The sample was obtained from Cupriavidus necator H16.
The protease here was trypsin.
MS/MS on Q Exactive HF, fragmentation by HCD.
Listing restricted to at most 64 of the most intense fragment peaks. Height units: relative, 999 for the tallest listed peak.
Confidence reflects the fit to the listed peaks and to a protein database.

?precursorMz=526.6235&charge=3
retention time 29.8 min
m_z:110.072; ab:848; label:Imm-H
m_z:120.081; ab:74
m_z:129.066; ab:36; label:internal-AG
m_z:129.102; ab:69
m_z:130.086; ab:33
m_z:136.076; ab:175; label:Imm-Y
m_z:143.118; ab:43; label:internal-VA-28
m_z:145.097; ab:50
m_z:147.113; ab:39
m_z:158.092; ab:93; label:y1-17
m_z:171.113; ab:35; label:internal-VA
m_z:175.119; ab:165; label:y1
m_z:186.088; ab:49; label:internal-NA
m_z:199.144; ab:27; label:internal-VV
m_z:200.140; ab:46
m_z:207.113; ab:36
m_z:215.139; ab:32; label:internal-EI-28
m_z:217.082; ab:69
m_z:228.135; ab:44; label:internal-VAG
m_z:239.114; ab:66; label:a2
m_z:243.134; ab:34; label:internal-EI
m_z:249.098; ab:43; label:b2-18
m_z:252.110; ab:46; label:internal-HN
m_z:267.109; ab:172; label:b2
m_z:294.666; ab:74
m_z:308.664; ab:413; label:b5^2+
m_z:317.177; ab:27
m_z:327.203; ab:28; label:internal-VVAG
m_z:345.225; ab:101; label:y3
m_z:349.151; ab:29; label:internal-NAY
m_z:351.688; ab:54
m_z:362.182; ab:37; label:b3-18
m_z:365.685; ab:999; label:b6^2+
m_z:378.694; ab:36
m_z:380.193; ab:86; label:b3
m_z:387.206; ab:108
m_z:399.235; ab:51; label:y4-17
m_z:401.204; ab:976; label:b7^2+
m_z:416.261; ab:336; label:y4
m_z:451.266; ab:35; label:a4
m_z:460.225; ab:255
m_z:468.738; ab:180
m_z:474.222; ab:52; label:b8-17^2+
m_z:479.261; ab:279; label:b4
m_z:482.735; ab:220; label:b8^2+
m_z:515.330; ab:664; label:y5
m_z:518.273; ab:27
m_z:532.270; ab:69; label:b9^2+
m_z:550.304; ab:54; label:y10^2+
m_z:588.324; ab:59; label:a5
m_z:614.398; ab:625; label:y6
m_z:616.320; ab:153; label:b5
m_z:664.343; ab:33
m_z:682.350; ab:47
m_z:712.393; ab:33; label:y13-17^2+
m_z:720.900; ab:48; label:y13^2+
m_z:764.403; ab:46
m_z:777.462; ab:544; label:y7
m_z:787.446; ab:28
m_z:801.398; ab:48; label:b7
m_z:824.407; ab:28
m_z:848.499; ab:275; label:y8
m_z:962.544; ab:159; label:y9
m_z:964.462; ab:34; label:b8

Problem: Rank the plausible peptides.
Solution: HEIVHNAYVVAGLR
Probability correct: 99%

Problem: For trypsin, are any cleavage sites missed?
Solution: It has none.